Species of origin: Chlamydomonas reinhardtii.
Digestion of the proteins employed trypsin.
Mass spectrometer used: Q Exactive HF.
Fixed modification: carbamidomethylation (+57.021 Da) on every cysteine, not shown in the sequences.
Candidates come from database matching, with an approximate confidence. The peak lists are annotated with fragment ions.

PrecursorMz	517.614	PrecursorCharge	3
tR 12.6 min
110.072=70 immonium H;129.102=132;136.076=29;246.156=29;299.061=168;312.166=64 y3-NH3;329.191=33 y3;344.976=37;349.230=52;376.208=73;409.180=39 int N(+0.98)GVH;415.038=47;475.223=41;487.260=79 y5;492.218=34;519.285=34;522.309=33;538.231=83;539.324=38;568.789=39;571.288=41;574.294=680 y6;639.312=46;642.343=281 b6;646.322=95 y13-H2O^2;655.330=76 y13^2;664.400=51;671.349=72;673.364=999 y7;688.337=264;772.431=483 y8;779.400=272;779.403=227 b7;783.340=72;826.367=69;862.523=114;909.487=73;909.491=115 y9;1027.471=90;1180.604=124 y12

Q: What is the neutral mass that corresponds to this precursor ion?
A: M = (m/z − 1.00728) × 3 = 1549.820 Da.

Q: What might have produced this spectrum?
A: KLEN(+0.98)GVHVVSGTPGR
Probability: 95%

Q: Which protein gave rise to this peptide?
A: RNA helicase (CHLRE_03g199647v5, A0A2K3DZM1), residues 140 to 154.

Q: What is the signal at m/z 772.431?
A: The ion at m/z 772.431 is y8, corresponding to the last 8 residues (VVSGTPGR), charge 1+.

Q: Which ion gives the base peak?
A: m/z 673.364 is assigned as y7, that is, the last 7 residues (VSGTPGR), charge 1+.

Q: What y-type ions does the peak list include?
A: y3, y5, y6, y7, y8, y9, y12 and y13.